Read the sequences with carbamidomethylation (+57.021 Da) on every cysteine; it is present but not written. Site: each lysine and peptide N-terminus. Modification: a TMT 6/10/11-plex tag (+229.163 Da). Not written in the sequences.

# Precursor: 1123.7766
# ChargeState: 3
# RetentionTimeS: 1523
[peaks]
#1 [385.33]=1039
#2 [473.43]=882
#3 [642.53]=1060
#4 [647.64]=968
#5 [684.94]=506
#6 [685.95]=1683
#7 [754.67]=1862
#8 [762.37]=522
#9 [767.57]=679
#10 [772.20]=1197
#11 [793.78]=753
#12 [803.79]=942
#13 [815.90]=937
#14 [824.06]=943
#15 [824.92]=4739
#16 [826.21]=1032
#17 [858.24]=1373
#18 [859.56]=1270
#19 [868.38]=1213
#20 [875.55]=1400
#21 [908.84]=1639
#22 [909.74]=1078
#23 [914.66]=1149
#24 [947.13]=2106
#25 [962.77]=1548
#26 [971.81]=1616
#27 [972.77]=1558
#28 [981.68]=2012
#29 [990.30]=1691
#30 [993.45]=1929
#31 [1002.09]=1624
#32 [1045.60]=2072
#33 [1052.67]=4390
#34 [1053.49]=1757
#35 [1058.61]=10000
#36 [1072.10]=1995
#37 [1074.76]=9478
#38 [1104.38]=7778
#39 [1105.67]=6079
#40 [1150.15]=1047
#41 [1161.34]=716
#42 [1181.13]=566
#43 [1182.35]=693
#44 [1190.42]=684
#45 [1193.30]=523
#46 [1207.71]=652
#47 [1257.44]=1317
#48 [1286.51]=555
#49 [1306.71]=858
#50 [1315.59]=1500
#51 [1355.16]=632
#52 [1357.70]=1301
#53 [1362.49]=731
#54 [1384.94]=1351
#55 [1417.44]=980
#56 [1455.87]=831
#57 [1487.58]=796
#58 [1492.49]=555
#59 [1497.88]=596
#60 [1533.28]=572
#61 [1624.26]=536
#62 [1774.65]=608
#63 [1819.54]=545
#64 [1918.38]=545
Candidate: SQSDLDDQHDYDS[Phospho]VASDEDT[Phospho]DQEPLR
Certainty: moderate
Competing matches: SQSDLDDQHDYDS[Phospho]VAS[Phospho]DEDTDQEPLR (very low)
Same sequence; the site is what is uncertain.
From protein: ARF GTPase-activating protein GIT1 (GIT1, Q9Y2X7)
Protein positions: 373-398
Protein's organism: Homo sapiens
Precursor neutral mass: 3368.308 Da
Ions assigned under the best match:
385.33,y3
642.53,y5
647.64,b4
685.95,b10(2+)
767.57,b11(2+)
824.92,b12(2+)
859.56,b13-H3PO4(2+)
875.55,b6
947.13,y23(3+)
990.30,b7
993.45,b15(2+)
1045.60,b17-H3PO4(2+)
1150.15,b18-H2O(2+)
1190.42,y19(2+)
1207.71,b19-H2O(2+)
1286.51,y11-H3PO4
1315.59,b21-H3PO4(2+)
1357.70,y12-H3PO4
1362.49,y22(2+)
1455.87,y12
1492.49,b24-H3PO4(2+)

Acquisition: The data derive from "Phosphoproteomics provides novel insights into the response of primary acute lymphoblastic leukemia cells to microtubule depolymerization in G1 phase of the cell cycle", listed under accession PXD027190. This one is from Homo sapiens. Experimental condition: strain: ALL-5 primary acute lymphoblastic leukemia cells; material: cells (G1 phase, elutriated); health: acute lymphoblastic leukemia; medium: Iscove's Modified Dulbecco's Medium with supplements; extract: phosphopeptide enriched (TiO2 and Fe-NTA). Peptides were generated by digestion with trypsin. Source instrument: Orbitrap Fusion Lumos. MS2 resolution: low (0.5 m/z tolerance).